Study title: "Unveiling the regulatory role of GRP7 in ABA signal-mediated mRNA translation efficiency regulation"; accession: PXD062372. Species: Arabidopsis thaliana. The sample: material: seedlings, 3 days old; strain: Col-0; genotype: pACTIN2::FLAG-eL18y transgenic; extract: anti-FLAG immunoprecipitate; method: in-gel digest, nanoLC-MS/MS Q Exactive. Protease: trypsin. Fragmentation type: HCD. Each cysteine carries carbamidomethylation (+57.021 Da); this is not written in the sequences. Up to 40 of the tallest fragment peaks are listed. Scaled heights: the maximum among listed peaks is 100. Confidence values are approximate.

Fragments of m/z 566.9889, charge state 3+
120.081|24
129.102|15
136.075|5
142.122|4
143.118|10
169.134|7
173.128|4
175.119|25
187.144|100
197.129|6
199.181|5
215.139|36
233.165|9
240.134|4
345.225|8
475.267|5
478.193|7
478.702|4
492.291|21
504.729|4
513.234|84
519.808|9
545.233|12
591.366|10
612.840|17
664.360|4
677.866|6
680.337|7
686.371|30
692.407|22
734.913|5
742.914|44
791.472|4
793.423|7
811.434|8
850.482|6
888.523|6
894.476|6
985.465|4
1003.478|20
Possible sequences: {"TLLFGEKPVTVFGIR + a sodium ion in place of a proton (+21.982 Da) (site open)": 0.90}
Measured neutral mass: 1697.945 Da
Assignments: {"175.119": "y1", "345.225": "y3", "492.291": "y4", "591.366": "y5", "692.407": "y6", "791.472": "y7", "888.523": "y8", "612.840": "y11^2+", "686.371": "y12^2+", "742.914": "y13^2+", "215.139": "b2", "811.434": "b7", "677.866": "b12^2+", "475.267": "y4-17", "197.129": "b2-18", "793.423": "b7-18", "187.144": "a2", "120.081": "immonium F"}